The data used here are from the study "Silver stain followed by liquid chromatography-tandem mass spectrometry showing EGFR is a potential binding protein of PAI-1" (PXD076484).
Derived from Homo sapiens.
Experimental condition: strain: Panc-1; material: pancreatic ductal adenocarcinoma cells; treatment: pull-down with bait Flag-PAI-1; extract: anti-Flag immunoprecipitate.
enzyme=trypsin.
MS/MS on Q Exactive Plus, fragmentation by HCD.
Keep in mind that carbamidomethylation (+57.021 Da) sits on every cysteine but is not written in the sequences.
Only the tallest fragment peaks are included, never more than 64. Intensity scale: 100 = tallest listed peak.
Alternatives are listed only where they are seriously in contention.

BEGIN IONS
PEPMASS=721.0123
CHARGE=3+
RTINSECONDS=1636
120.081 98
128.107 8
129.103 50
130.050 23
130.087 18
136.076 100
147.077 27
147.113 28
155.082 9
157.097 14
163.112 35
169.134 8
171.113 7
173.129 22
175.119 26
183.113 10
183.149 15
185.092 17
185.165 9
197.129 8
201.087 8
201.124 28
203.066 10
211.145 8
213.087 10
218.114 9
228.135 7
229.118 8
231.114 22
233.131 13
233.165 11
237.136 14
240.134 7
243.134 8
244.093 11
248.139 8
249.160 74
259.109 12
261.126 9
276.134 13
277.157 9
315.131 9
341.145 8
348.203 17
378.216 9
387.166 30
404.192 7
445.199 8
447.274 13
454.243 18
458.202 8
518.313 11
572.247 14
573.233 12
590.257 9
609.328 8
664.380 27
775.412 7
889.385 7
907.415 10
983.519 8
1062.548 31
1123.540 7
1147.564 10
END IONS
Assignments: y1+ at 147.077; y2+ at 218.114; y4+ at 454.243; y6+ at 664.380; y10+ at 1123.540; b2+ at 276.134; b3+ at 404.192; b5+ at 590.257; y1-NH3+ at 130.050; y2-NH3+ at 201.087; y7-H2O+ at 775.412; b2-NH3+ at 259.109; b3-NH3+ at 387.166; b4-NH3+ at 458.202; b5-H2O+ at 572.247; b5-NH3+ at 573.233; a2+ at 248.139; internal QAD at 315.131; internal PLH at 348.203; internal PLHV at 447.274; internal PLHVA at 518.313; imm F at 120.081
Candidates, best first: {"QFQADFTSLSDQEPLHVAQ": "90%"}
Modifications: none; Chemical formula: C95H141N25O33; Precursor error: +1.3 ppm; Matched intensity: 35%; Source protein: Plasminogen activator inhibitor 1 (SERPINE1, P05121); Measured neutral mass: 2160.015 Da; Termini: one end was not made by the enzyme